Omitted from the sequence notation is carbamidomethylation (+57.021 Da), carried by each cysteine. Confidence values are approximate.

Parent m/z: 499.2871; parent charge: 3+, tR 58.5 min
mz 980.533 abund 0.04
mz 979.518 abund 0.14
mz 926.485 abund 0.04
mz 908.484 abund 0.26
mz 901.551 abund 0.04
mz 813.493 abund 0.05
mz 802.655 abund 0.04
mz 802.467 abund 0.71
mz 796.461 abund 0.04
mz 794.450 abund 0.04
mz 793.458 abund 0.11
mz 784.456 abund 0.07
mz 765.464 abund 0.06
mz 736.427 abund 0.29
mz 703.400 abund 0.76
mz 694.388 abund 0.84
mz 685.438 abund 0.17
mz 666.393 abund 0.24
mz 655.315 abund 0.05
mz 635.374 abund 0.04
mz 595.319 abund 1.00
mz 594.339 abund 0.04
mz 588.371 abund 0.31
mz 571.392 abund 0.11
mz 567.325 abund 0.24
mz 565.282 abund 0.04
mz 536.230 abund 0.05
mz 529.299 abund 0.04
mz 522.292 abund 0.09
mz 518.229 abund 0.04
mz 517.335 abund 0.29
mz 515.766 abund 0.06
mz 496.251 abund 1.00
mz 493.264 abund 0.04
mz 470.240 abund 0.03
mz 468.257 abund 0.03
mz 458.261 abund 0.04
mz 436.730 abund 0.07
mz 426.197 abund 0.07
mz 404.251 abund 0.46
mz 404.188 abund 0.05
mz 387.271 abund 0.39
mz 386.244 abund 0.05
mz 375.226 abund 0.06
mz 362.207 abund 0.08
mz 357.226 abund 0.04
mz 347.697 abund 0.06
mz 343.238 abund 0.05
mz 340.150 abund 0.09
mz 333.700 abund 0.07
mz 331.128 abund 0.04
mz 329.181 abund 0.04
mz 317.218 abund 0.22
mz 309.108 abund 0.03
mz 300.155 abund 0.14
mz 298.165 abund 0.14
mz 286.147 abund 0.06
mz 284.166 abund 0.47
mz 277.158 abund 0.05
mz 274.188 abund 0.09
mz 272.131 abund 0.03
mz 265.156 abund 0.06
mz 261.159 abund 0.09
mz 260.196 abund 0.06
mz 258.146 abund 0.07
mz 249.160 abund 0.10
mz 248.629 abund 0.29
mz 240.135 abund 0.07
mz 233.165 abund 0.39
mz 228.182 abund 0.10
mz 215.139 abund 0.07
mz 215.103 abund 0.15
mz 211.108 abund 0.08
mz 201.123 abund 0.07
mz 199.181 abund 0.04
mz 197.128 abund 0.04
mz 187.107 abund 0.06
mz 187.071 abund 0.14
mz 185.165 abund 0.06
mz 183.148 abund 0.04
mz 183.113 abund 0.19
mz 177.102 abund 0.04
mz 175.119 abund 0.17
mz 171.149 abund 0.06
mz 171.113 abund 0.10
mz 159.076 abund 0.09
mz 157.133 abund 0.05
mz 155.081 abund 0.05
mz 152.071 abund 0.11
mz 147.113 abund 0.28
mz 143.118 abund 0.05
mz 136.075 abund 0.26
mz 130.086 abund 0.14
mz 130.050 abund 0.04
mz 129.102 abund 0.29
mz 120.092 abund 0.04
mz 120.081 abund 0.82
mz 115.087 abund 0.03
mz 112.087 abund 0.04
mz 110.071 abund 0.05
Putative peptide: (-18.01)-EVERVVVDALSGLK 70%; else anything else 30%
Observed mass: 1494.839 Da
Peak labels:
112.087,imm. R-17
129.102,y1-18
130.086,y1-17
143.118,internal GL-28
147.113,y1
159.076,internal DA-28
171.113,internal GL
183.113,a2
187.071,internal DA
187.107,internal VD-28
201.123,internal LS
211.108,b2
215.103,internal VD
240.135,internal LSG-18
248.629,b4^2
258.146,internal LSG
260.196,y2
298.165,b5^2
300.155,internal DAL
317.218,y3
329.181,internal ALSG
340.150,b3
347.697,b6^2
404.251,y4
468.257,a4
496.251,b4
517.335,y5
567.325,a5
588.371,y6
595.319,b5
666.393,a6
694.388,b6
703.400,y7
765.464,a7
784.456,y8-18
793.458,b7
802.467,y8
908.484,b8
979.518,b9

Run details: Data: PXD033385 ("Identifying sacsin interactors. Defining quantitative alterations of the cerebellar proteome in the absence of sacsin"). Species in the dataset: Homo sapiens and Mus musculus. Sample details: strain: C57BL/6; material: cerebellum; genotype: Sacs knockout; extract: whole tissue lysate (8 M urea); method: Orbitrap Exploris 480. The enzyme used for digestion was trypsin. Dissociation method: HCD.